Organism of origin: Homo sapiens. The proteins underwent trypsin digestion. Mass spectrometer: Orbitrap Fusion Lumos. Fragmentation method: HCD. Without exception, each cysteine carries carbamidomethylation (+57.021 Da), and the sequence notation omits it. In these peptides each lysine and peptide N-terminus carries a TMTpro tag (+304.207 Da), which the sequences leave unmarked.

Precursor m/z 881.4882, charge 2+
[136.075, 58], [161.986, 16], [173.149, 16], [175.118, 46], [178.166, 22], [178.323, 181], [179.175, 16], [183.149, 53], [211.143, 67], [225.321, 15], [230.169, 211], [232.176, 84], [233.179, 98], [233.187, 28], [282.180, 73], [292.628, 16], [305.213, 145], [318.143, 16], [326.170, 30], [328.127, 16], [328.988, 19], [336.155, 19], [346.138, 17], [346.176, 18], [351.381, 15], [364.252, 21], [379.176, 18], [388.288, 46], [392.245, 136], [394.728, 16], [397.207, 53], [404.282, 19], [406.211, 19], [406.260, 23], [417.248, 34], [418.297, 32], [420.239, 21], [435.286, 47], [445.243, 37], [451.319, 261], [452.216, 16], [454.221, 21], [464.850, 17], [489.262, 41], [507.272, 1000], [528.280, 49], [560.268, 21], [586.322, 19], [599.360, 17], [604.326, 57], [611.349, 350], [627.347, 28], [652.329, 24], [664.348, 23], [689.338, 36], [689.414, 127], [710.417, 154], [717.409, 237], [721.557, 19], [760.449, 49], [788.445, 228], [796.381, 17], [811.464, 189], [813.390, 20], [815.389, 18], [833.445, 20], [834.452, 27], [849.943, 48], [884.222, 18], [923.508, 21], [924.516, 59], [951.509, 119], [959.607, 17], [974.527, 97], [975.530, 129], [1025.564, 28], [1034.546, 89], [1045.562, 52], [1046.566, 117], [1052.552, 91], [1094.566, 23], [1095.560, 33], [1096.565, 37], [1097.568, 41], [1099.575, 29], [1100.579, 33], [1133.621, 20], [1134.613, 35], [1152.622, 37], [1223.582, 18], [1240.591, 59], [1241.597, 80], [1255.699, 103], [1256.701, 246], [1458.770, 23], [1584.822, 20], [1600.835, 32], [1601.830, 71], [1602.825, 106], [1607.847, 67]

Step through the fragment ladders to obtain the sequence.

The precursor sits at m/z 881.4882 with charge 2+, so the neutral mass is 1760.962 Da.

y ladder, read from the C-terminal end, beginning with water plus a proton (19.018):
y1 451.319: +432.301 = K(+304.21)
y2 611.349: +160.030 = C(+57.02)
y3 710.417: +99.068 = V
y4 811.464: +101.047 = T
y5 974.527: +163.063 = Y
y6 1045.562: +71.035 = A
y8 1255.699: +210.137 = a gap that could be L/I + P
Delta (MH+ - last y): 506.27 = a gap that could be A + M, or D + S, after taking off the terminal +304.21

b series (read from the N-terminus; start 1.007, a proton):
b1 392.245: +391.238 = S with the terminal +304.21
b2 507.272: +115.027 = D
b3 604.326: +97.054 = P
b4 717.409: +113.083 = L/I
b5 788.445: +71.036 = A
b6 951.509: +163.064 = Y
b7 1052.552: +101.043 = T
Taking water and the last b ion from MH+ leaves 691.41 = an unassigned stretch

Record: peptide SDPLAYTVCK, matched; mass 1760.963 Da, calculated. Telling L from I takes more than these masses.

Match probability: 0.99
Matched peaks:
451.319 y1
611.349 y2
710.417 y3
811.464 y4
974.527 y5
1045.562 y6
1255.699 y8
392.245 b1
507.272 b2
604.326 b3
717.409 b4
788.445 b5
951.509 b6
1052.552 b7
489.262 b2-H2O
1034.546 b7-H2O
1133.621 b8-H2O
364.252 a1
689.414 a4
760.449 a5
923.508 a6
183.149 internal PL-CO
211.143 internal PL
282.180 internal PLA
318.143 internal AYT-H2O
326.170 internal DPL
336.155 internal AYT
397.207 internal DPLA
445.243 internal PLAY
136.075 imm. Y
305.213 whole tag